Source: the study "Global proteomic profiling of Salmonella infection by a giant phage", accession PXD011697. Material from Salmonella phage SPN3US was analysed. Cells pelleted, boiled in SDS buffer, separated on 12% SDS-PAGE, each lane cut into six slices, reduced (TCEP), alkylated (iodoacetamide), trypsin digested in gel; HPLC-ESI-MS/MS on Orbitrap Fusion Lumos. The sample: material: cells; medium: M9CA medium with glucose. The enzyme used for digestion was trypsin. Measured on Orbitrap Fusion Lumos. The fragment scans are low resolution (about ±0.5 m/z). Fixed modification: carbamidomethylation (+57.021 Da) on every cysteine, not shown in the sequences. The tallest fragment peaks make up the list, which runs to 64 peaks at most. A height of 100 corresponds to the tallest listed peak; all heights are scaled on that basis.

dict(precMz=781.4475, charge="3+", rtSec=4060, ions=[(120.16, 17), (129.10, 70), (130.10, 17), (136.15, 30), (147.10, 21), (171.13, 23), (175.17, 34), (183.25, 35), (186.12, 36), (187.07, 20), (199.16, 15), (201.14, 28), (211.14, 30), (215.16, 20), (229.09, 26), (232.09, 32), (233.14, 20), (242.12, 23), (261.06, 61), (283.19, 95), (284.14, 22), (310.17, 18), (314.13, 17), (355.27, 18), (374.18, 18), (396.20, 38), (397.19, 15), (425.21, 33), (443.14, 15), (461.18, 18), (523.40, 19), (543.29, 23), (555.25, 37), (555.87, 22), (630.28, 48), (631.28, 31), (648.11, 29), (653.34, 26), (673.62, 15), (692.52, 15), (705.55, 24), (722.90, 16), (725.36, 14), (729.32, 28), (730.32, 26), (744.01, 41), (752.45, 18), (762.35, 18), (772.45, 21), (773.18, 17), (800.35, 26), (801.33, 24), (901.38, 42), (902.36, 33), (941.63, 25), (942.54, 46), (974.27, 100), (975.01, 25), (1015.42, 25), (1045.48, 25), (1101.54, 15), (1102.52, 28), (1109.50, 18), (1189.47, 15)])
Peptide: LPGKPLVDIN[Deamidated]GKPM[Oxidation]IVHVLER
Conf.: likely
Observed mass: 2341.321 Da
Explained peaks: y1 at 175.17, a2 at 183.25, b2 at 211.14, b4 at 396.20, y9^2 at 555.25, y11^2 at 648.11, y5 at 653.34, y18^3 at 692.52, b7 or y12^2 at 705.55, y20^3 at 744.01, y6 at 752.45, y13^2 at 762.35, y17^2 at 974.27, y9 at 1109.50